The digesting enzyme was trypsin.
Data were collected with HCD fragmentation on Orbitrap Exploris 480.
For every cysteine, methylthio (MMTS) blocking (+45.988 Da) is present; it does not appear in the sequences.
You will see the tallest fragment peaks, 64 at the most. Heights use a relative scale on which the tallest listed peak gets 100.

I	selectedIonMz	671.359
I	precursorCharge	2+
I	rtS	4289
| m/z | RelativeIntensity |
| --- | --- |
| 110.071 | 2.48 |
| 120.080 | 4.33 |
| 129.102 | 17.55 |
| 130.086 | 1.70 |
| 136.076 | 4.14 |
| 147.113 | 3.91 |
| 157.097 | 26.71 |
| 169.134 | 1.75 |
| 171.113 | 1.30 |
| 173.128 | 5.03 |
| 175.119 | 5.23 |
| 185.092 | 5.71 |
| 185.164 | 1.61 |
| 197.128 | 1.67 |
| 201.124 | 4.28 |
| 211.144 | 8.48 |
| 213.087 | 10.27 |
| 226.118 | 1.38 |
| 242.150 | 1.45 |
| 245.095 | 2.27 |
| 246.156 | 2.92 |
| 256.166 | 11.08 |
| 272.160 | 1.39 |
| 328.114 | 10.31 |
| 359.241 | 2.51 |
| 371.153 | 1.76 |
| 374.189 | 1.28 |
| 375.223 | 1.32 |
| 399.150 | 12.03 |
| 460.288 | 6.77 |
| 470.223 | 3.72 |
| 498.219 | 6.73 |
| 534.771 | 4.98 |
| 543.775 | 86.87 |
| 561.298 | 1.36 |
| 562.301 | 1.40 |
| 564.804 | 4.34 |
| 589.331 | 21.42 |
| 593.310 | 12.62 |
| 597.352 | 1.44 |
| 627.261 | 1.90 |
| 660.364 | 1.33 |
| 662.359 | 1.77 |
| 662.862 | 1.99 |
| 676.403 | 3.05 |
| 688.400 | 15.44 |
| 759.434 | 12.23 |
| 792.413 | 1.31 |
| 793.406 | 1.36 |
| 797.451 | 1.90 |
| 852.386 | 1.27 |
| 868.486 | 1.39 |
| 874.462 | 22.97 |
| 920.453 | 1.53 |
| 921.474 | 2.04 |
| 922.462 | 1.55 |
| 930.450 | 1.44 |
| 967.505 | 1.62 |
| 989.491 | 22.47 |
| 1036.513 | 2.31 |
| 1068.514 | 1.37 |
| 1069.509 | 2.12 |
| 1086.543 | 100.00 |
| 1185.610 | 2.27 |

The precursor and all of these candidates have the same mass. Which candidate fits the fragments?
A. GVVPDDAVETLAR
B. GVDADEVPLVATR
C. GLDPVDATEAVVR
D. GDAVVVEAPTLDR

A fits best.

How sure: confident
Identified fragments:
  175.12 y_1 +R
  246.16 y_2 +A
  359.24 y_3 +L
  460.29 y_4 +T
  589.33 y_5 +E
  688.40 y_6 +V
  759.43 y_7 +A
  874.46 y_8 +D
  989.49 y_9 +D
  1086.54 y_10 +P
  543.78 y_10 2+
  1185.61 y_11 +V
  593.31 y_11 2+
  157.10 b_2 +GV
  256.17 b_3 +V
  1069.51 y_10-NH3
  534.77 y_10-H2O 2+
  129.10 a_2
  169.13 internal VP-CO
  171.11 internal AV
  185.09 internal PD-CO
  197.13 internal VP
  213.09 internal PD
  328.11 internal PDD
  399.15 internal PDDA
  498.22 internal PDDAV
  627.26 internal PDDAVE